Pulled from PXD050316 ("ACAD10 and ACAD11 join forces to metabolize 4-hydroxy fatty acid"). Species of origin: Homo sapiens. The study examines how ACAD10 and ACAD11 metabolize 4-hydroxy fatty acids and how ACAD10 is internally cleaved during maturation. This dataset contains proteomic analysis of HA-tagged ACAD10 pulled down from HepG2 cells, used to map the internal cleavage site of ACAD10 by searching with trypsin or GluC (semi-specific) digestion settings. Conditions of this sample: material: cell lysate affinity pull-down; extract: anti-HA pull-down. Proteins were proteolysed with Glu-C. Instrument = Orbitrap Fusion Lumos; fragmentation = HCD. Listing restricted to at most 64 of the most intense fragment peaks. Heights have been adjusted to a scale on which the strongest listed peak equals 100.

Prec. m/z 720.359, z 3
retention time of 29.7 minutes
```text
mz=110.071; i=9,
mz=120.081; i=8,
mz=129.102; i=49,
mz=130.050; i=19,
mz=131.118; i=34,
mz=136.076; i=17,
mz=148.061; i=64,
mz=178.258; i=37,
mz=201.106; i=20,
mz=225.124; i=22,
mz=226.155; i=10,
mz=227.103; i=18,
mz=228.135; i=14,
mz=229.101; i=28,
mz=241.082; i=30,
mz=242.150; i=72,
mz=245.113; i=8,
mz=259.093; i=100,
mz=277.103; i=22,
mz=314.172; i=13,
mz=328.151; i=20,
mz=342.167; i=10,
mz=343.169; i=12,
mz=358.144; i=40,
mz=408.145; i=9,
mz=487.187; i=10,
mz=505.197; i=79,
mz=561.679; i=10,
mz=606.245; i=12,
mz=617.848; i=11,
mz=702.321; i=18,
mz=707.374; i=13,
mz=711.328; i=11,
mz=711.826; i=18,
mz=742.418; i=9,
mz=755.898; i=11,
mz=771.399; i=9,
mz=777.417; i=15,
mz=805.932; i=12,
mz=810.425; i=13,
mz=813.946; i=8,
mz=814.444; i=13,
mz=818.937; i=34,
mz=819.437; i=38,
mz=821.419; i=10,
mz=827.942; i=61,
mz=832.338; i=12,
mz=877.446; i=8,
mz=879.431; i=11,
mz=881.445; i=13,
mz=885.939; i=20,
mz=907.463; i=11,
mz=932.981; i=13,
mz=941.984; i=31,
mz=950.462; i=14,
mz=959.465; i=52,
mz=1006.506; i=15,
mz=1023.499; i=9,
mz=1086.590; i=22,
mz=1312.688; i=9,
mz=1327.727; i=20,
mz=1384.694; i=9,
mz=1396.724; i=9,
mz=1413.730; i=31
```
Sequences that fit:
#1 LQSGSLRLGKSEAPETPMEE (prob. 90%)
PTMs: none
Theoretical neutral mass: 2158.0576 Da
From protein: RRP12-like protein (RRP12, Q5JTH9)
Location: 62-81
Precursor neutral mass: 2158.055 Da
Peaks accounted for: 148.06 [y1] | 277.10 [y2] | 408.15 [y3] | 505.20 [y4] | 606.25 [y5] | 832.34 [y7] | 959.47 [y18^2] | 1023.50 [y19^2] | 242.15 [b2] | 742.42 [b7] | 1327.73 [b13] | 777.42 [b15^2] | 827.94 [b16^2] | 941.98 [b18^2] | 1006.51 [b19^2] | 130.05 [y1-H2O] | 259.09 [y2-H2O] | 487.19 [y4-H2O] | 950.46 [y18-H2O^2] | 225.12 [b2-NH3] | 818.94 [b16-H2O^2] | 819.44 [b16-NH3^2] | 932.98 [b18-H2O^2] | 201.11 [int PM-CO] | 227.10 [int PE] | 229.10 [int PM] | 328.15 [int PET] | 358.14 [int PME]